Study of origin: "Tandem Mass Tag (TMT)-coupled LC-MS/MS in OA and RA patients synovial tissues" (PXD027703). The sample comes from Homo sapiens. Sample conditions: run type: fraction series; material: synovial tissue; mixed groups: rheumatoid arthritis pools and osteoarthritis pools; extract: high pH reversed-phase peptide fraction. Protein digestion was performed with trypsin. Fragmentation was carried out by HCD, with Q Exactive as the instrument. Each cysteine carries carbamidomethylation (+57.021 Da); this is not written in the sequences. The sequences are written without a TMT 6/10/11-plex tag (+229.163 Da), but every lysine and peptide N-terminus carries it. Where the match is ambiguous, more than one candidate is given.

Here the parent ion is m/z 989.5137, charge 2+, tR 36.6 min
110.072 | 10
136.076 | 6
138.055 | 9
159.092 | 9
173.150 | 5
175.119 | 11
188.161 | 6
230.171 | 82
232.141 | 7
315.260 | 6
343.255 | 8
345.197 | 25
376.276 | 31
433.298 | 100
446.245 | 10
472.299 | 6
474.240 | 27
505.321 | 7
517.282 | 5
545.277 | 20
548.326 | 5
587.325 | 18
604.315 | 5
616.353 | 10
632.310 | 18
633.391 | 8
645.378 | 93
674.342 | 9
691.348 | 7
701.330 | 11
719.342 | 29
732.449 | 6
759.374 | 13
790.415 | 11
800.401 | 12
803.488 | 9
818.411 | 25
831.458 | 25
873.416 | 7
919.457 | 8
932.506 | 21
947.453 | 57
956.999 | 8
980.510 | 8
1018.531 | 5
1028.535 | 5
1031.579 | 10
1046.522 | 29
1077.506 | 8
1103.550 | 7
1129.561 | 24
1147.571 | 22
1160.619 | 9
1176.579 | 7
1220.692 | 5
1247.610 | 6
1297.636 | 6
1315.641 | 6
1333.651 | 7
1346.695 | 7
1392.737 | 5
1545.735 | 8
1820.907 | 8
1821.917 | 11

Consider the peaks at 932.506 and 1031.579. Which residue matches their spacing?
The step is 99.073; valine (V) has residue mass 99.068 and matches it.

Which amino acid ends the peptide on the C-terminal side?
Lysine, K.

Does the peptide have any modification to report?
No, none.

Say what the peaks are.
y1 +K (376.276) | y2 +G (433.298) | y3 +D (548.326) | y4 +P (645.378) | y5 +W (831.458) | y6 +T (932.506) | y7 +V (1031.579) | y8 +E (1160.619) | b1 +D (345.197) | b2 +E (474.240) | b3 +A (545.277) | b4 +S (632.310) | b5 +S (719.342) | b6 +V (818.411) | b7 +E (947.453) | b8 +V (1046.522) | b9 +T (1147.571) | b10 +W (1333.651) | b12 +PD (1545.735) | b5-H2O (701.330) | b6-H2O (800.401) | b9-H2O (1129.561) | b10-H2O (1315.641) | a2 (446.245) | a3 (517.282) | a4 (604.315) | a5 (691.348) | a6 (790.415) | a7 (919.457) | a8 (1018.531) | p-H2O²⁺ (980.510) | imm W (159.092) | cleaved tag (230.171)

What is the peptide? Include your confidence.
DEASSVEVTWPDGK - firm, 99%

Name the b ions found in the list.
b1, b2, b3, b4, b5, b6, b7, b8, b9, b10 and b12.